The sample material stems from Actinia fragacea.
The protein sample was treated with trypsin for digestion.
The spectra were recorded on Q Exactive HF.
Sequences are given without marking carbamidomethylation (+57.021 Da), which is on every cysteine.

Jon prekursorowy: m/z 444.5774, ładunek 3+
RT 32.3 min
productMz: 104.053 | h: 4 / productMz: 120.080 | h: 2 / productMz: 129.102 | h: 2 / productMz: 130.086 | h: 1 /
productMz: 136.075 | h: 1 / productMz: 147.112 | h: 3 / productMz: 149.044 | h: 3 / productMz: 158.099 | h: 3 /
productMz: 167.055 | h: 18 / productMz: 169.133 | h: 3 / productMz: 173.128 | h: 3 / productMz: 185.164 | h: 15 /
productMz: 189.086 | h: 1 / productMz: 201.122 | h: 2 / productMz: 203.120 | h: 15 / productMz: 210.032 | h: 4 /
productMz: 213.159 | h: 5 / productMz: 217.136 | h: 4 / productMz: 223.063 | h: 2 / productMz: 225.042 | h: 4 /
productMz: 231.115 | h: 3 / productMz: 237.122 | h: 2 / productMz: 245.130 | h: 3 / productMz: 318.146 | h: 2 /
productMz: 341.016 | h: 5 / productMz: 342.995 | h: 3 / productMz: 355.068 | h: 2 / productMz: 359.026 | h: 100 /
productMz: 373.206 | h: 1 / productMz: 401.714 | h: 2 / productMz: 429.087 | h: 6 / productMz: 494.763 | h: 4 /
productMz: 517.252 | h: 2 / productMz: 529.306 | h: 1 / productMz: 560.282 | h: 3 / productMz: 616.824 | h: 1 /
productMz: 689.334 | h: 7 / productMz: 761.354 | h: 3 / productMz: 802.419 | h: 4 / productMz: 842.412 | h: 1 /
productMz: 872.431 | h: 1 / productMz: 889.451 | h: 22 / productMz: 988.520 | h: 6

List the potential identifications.
VLMVSICRPEK
Match probability: 99%

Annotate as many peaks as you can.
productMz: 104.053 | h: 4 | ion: imm. M / productMz: 120.080 | h: 2 | ion: n/a / productMz: 129.102 | h: 2 | ion: y1-H2O / productMz: 130.086 | h: 1 | ion: y1-NH3 /
productMz: 136.075 | h: 1 | ion: n/a / productMz: 147.112 | h: 3 | ion: y1 / productMz: 149.044 | h: 3 | ion: n/a / productMz: 158.099 | h: 3 | ion: n/a /
productMz: 167.055 | h: 18 | ion: n/a / productMz: 169.133 | h: 3 | ion: n/a / productMz: 173.128 | h: 3 | ion: n/a / productMz: 185.164 | h: 15 | ion: a2 /
productMz: 189.086 | h: 1 | ion: n/a / productMz: 201.122 | h: 2 | ion: n/a / productMz: 203.120 | h: 15 | ion: n/a / productMz: 210.032 | h: 4 | ion: n/a /
productMz: 213.159 | h: 5 | ion: b2 / productMz: 217.136 | h: 4 | ion: n/a / productMz: 223.063 | h: 2 | ion: n/a / productMz: 225.042 | h: 4 | ion: n/a /
productMz: 231.115 | h: 3 | ion: n/a / productMz: 237.122 | h: 2 | ion: n/a / productMz: 245.130 | h: 3 | ion: n/a / productMz: 318.146 | h: 2 | ion: int MVS /
productMz: 341.016 | h: 5 | ion: n/a / productMz: 342.995 | h: 3 | ion: n/a / productMz: 355.068 | h: 2 | ion: n/a / productMz: 359.026 | h: 100 | ion: n/a /
productMz: 373.206 | h: 1 | ion: y3 / productMz: 401.714 | h: 2 | ion: y6++ / productMz: 429.087 | h: 6 | ion: n/a / productMz: 494.763 | h: 4 | ion: y8++ /
productMz: 517.252 | h: 2 | ion: int SICR / productMz: 529.306 | h: 1 | ion: y4 / productMz: 560.282 | h: 3 | ion: y9++ / productMz: 616.824 | h: 1 | ion: y10++ /
productMz: 689.334 | h: 7 | ion: y5 / productMz: 761.354 | h: 3 | ion: n/a / productMz: 802.419 | h: 4 | ion: y6 / productMz: 842.412 | h: 1 | ion: n/a /
productMz: 872.431 | h: 1 | ion: y7-NH3 / productMz: 889.451 | h: 22 | ion: y7 / productMz: 988.520 | h: 6 | ion: y8

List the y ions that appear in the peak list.
y1, y3, y4, y5, y6, y7, y8, y9 and y10.

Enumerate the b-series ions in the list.
b2.

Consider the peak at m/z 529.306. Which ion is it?
The peak at m/z 529.306 belongs to y4, i.e. the last 4 residues (RPEK), charge 1+.

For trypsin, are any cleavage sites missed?
No site was missed.